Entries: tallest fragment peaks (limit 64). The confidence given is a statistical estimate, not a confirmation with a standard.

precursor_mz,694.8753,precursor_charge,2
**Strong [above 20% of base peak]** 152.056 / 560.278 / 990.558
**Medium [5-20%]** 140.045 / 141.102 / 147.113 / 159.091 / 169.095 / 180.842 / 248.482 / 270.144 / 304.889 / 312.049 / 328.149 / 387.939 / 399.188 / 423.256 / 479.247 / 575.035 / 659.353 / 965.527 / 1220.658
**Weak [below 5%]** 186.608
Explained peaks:
  990.558 y(8)
  147.113 y(1)
  141.102 a(2)
  328.149 int(PTE)
  399.188 b(4)
  1220.658 y(10)
  659.353 y(11) 2+
  423.256 y(3)
  270.144 b(3)
  169.095 b(2)
Proposed peptide: APTEPLTQQYLK
Certainty: 0.99
Competing matches: none in contention
Mods: none; Elemental formula: C63H101N15O20; Calculated mass: 1387.7347 Da; Explained intensity: 36%; From protein: U4/U6 small nuclear ribonucleoprotein Prp3 (prp-3, Q21486); Taxon: Caenorhabditis elegans; Order taken from the database: P5-Q9, Y10-L11

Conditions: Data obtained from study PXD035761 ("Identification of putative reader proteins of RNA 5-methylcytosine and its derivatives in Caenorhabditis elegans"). This sample is of Caenorhabditis elegans origin. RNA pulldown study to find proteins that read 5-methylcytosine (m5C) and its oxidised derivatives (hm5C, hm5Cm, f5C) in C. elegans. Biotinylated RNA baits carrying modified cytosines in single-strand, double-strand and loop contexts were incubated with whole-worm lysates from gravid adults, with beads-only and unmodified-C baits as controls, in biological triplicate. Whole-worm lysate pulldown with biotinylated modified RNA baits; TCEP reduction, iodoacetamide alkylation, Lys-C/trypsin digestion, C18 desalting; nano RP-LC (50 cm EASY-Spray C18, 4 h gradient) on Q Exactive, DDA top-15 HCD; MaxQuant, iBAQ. Sample details: material: whole worm lysate, RNA bait pulldown; time: gravid adult; medium: NGM plates with E. coli HB101. Digestion: trypsin. Spectra from Q Exactive. The peak lists were processed by MaxQuant, which moves fragments of known charge to their 1+ m/z.